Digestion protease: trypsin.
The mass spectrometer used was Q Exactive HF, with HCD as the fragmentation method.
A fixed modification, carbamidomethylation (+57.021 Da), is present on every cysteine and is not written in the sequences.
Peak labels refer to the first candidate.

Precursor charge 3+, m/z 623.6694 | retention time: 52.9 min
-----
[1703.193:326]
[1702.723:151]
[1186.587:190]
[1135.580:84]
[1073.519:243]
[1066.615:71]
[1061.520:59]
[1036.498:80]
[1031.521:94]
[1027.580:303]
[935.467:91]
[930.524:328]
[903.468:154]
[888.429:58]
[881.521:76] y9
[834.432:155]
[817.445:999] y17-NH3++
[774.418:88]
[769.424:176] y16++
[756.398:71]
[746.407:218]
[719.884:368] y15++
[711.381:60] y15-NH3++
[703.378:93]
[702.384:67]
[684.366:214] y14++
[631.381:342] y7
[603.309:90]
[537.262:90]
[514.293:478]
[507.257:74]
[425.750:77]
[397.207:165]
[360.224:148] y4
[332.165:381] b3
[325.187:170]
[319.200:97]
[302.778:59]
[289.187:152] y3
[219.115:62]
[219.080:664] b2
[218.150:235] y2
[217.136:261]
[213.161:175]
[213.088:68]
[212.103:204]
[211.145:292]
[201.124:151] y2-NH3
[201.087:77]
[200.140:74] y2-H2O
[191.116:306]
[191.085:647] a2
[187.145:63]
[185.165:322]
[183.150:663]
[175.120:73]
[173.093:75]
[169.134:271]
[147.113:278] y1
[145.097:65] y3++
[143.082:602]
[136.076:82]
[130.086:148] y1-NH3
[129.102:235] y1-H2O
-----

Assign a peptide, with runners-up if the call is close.
SMLVATAEANHLTAVAAAK
Assignment confidence: firm

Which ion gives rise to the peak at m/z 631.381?
The peak at m/z 631.381 comes from y7, that is, the last 7 residues (TAVAAAK), charge 1+.